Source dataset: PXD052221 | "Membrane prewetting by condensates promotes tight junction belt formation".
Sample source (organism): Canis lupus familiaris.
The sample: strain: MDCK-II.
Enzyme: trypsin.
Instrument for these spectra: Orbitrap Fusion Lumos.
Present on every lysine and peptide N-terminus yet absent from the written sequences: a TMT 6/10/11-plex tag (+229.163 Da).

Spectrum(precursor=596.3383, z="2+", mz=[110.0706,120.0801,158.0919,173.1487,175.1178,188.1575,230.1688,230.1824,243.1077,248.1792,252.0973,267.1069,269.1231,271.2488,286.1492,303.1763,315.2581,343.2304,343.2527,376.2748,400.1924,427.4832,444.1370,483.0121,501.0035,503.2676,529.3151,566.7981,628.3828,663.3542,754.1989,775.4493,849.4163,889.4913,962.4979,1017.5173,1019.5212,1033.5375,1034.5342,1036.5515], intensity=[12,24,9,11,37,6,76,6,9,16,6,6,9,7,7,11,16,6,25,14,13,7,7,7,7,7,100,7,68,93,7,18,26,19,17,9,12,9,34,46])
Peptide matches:
#1 LADVFNQR, almost certain, 99%
Chemical formula: C50[13C]4H87N14[15N]O15 | Calculated mass: 1190.6611 Da | From protein: Polyribonucleotide 5'-hydroxyl-kinase Clp1 (CLP1, A0A8C0SK63) | Measured neutral mass: 1190.662 Da | Residues the ladder does not order: A2-D3
Labelled peaks: 120.0801: immonium F, 158.0919: y1-NH3, 175.1178: y1, 230.1688: cleaved tag, 243.1077: int NQ, 286.1492: y2-NH3, 303.1763: y2, 315.2581: a1, 343.2527: b1, 400.1924: y3-NH3, 529.3151: b3, 628.3828: b4, 663.3542: y5, 775.4493: b5, 849.4163: y7, 889.4913: b6